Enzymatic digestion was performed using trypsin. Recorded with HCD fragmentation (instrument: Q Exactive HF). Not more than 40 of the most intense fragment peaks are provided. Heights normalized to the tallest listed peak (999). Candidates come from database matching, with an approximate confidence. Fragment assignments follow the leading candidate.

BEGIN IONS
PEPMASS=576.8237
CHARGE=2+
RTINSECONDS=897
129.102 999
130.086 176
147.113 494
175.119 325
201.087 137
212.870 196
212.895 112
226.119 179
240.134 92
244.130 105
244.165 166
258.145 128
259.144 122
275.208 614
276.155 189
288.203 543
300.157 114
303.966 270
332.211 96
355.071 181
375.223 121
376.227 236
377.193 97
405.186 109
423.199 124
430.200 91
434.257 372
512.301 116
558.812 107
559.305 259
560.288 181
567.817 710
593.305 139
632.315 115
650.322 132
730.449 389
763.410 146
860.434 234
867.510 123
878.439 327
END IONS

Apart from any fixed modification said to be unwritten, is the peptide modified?
Yes. Modification entry: deamidation on N9.

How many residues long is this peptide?
Peptide length = 11 residues.

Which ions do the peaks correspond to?
147.113 = y_1 +K, 275.208 = y_2 +K, 730.449 = y_7, 867.510 = y_8 +H, 434.257 = y_8^2, 512.301 = y_10^2 +GV, 423.199 = b_4, 650.322 = b_7 +GGL, 763.410 = b_8 +I, 878.439 = b_9 +N(+0.98), 129.102 = y_1-H2O, 130.086 = y_1-NH3, 405.186 = b_4-H2O, 632.315 = b_7-H2O, 860.434 = b_9-H2O, 258.145 = a_3, 567.817 = precursor-H2O^2, 244.130 = int(N(+0.98)K)

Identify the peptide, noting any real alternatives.
EGVHGGLIN(+0.98)KK (near certain, 99%)

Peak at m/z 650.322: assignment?
The annotation at m/z 650.322 is b_7, which stands for the first 7 residues (EGVHGGL), charge 1+.

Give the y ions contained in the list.
y1, y2, y7, y8 and y10.

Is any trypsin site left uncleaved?
The number of missed sites is 1: after K10.